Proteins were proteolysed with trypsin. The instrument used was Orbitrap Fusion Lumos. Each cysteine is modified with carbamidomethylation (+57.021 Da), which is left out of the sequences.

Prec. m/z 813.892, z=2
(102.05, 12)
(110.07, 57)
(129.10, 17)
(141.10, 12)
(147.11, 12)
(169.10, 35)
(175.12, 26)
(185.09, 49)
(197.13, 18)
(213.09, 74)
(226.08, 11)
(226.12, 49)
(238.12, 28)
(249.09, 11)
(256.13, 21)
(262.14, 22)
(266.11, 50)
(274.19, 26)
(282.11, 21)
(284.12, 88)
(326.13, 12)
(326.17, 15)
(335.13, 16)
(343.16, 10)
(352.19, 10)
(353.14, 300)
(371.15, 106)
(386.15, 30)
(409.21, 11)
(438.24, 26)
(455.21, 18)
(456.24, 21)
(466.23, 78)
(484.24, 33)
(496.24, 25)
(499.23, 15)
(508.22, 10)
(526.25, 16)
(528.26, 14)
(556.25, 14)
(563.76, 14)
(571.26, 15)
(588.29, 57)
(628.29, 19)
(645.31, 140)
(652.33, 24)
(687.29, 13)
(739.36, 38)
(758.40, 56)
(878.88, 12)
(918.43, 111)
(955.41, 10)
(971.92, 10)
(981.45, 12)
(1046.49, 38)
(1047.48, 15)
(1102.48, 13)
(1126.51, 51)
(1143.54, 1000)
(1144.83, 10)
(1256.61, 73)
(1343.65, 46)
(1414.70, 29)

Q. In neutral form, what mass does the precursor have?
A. The calculation (m/z − 1.00728) × 2 returns 1625.769 Da.

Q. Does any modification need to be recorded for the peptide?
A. None.

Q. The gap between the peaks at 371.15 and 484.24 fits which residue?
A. Measured gap 113.09 versus residue mass 113.08: a match to leucine or isoleucine (L/I).

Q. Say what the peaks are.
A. 175.12: y1, 274.19: y2, 588.29: y5, 645.31: y6, 758.40: y7, 918.43: y8, 1046.49: y9, 1143.54: y10, 1256.61: y11, 1343.65: y12, 1414.70: y13, 213.09: b2, 284.12: b3, 371.15: b4, 484.24: b5, 571.26: y5-NH3, 628.29: y6-NH3, 1126.51: y10-NH3, 563.76: y10-NH3^2, 266.11: b3-H2O, 353.14: b4-H2O, 466.23: b5-H2O, 185.09: a2, 256.13: a3, 343.16: a4, 456.24: a5, 141.10: internal-PA-CO, 169.10: internal-PA, 226.12: internal-PQ, 386.15: internal-PQC, 499.23: internal-LPQC, 556.25: internal-PQCLG

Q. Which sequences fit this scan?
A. DPASLPQCLGPGCVR
Reliability: secure, 99%
Alternatives: none in contention

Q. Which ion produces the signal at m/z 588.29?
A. mz=588.29; ion=y5; description=the last 5 residues (PGCVR), charge 1+